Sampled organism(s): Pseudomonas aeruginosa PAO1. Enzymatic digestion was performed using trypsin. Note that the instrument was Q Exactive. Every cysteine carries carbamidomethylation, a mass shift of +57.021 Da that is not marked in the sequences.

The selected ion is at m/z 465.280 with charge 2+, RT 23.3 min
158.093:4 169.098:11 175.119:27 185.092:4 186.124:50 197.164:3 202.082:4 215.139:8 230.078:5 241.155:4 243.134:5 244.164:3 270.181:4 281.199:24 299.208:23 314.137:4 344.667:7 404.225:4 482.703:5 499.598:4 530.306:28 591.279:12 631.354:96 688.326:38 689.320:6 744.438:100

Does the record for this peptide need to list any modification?
No, none.

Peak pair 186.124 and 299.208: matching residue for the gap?
Measured gap 113.084 versus residue mass 113.084: a match to leucine or isoleucine (L/I).

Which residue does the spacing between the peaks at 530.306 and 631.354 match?
The residue matching the gap of 101.048 is threonine (T), residue mass 101.048.

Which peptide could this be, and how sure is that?
GKLTGNAIR [very high]

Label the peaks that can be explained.
744.438 = y_7, 631.354 = y_6, 186.124 = b_2, 530.306 = y_5, 175.119 = y_1, 281.199 = b_3-H2O, 299.208 = b_3, 169.098 = b_2-NH3, 215.139 = int. LT, 158.093 = y_1-NH3

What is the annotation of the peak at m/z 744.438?
The peak at m/z 744.438 is the ion y_7, which here means the last 7 residues (LTGNAIR), charge 1+.

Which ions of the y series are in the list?
y1, y5, y6 and y7.